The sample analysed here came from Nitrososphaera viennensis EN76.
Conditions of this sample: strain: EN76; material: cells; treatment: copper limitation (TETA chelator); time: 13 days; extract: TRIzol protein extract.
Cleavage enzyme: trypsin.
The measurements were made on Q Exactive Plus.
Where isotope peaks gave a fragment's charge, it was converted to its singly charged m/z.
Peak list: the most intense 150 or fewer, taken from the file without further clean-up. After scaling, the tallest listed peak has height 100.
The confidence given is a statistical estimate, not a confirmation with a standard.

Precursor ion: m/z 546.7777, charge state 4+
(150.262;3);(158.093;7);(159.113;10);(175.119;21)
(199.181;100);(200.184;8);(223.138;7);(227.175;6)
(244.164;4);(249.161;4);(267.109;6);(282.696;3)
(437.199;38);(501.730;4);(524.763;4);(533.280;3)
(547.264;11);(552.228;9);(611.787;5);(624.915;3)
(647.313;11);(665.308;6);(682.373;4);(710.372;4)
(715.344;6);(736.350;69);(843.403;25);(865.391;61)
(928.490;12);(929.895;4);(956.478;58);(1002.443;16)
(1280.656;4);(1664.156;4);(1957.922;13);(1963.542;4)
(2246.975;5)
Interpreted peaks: 175.12 y1 +R, 437.20 y3 +MM, 552.23 y4 +D, 665.31 y5 +I, 736.35 y6 +A, 865.39 y7 +E, 1002.44 y8 +H, 501.73 y8 2+, 1957.92 y16, 227.18 b2 +LI, 158.09 y1-NH3, 199.18 a2, 267.11 HE internal, 200.18 a2 isotope
Suggested sequence: LISVQRDEQLHEAIDMMR (0.90)
Modifications: none
Molecular formula: C91H154N28O30S2
Calculated mass: 2183.0827 Da
Error: -0.5 ppm
Explained intensity: 65%
Bonds covered: 8 of 17
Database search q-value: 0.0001
From protein: Putative transcriptional regulator, XRE family (NVIE_0541, A0A060HGL8)
Position in protein: 74-91
Taxon: Nitrososphaera viennensis
Precursor neutral mass: 2183.082 Da
Order not shown by the fragments: S3-L10